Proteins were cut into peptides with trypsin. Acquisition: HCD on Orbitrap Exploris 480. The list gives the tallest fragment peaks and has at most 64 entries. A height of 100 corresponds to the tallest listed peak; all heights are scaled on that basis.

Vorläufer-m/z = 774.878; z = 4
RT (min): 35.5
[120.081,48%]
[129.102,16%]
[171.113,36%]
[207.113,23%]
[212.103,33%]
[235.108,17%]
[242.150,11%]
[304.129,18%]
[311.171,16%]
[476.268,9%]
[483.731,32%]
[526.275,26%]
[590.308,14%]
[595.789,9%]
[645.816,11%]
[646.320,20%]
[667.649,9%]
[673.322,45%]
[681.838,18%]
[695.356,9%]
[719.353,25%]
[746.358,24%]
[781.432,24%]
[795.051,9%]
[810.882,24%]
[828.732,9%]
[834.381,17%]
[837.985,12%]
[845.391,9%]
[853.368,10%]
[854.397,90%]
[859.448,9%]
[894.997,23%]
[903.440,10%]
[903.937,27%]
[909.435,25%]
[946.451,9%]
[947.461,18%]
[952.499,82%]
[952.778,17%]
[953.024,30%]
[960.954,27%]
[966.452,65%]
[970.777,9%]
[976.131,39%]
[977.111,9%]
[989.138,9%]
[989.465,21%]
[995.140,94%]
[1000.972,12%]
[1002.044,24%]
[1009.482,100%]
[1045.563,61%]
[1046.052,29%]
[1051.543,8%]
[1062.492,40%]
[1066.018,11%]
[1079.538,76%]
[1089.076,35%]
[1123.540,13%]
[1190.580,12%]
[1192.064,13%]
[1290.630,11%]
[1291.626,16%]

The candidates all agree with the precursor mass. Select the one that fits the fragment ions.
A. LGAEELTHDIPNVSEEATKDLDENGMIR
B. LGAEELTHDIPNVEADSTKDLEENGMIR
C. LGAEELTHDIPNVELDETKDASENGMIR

A, i.e. LGAEELTHDIPNVSEEATKDLDENGMIR. Matching b and y ions: 35 for A, 24 for B and 24 for C.

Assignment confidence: 0.99
Ions assigned:
171.11 b2
212.10 internal PN
242.15 b3
311.17 internal PNV
476.27 y4
483.73 b9²⁺
590.31 y5
595.79 y10²⁺
645.82 b12²⁺
646.32 y11²⁺
673.32 y18³⁺
681.84 y12²⁺
695.36 b13²⁺
719.35 y6
746.36 y13²⁺
795.05 y21³⁺
810.88 y14²⁺
828.73 y22³⁺
834.38 y7
845.39 y15-H2O²⁺
854.40 y15²⁺
903.44 b17²⁺
903.94 y16²⁺
909.44 y24³⁺
947.46 y8
960.95 y17²⁺
966.45 b9
976.13 y26³⁺
995.14 y27³⁺
1000.97 y18-NH3²⁺
1009.48 y18²⁺
1051.54 a10
1062.49 y9
1066.02 y19²⁺
1079.54 b10
1123.54 y20²⁺
1190.58 y10
1192.06 y21²⁺
1290.63 b12
1291.63 y11